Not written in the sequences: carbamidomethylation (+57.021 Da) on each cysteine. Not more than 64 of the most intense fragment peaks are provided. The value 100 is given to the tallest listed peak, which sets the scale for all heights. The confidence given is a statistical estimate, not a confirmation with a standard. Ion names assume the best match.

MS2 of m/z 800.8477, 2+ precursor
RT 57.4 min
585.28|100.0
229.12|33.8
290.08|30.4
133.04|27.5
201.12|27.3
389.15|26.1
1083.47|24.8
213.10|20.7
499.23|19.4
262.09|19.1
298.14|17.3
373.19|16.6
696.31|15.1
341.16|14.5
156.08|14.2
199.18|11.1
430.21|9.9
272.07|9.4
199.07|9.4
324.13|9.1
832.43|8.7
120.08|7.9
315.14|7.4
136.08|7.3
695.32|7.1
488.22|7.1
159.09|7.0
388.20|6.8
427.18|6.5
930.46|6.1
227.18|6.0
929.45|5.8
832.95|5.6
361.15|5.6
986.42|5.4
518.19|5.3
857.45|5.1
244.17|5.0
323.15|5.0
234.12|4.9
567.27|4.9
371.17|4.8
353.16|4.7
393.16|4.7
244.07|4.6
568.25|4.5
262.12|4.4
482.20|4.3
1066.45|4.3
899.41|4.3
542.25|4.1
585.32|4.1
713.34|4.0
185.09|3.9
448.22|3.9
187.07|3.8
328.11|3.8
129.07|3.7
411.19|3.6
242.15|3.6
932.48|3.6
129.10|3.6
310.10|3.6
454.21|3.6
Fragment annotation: 156.08: y1 +H | 213.10: y2 +G | 341.16: y3 +Q | 488.22: y4 +F | 585.28: y5 +P | 713.34: y6 +Q | 899.41: y7 +W | 542.25: y9 2+ +PS | 229.12: b2 +VE | 389.15: b3 +C | 518.19: b4 +E | 323.15: y3-H2O | 324.13: y3-NH3 | 568.25: y5-NH3 | 696.31: y6-NH3 | 201.12: a2 | 361.15: a3 | 185.09: int. PS | 262.09: int. EC-CO | 272.07: int. EC-H2O | 290.08: int. EC | 315.14: int. WQ | 353.16: int. PSW-H2O | 371.17: int. PSW | 373.19: int. QPF | 430.21: int. PFQG | 499.23: int. PSWQ | 120.08: Imm-F | 133.04: Imm-C(cam) | 159.09: Imm-W
Likeliest peptide: VECEPSWQPFQGH
Confidence in the match: high, 99%
Modifications: only the fixed ones; Calculated mass: 1599.6776 Da; Share of listed intensity explained: 69%; Precursor neutral mass: 1599.681 Da

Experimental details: The sample comes from Homo sapiens. Conditions of this sample: clinical group: histologically normal; time: adult; material: ovary; extract: basic reversed-phase peptide fractionation; method: basic reversed-phase fractionation, LTQ Orbitrap Elite; fraction: 07. Note that fragmentation was by HCD.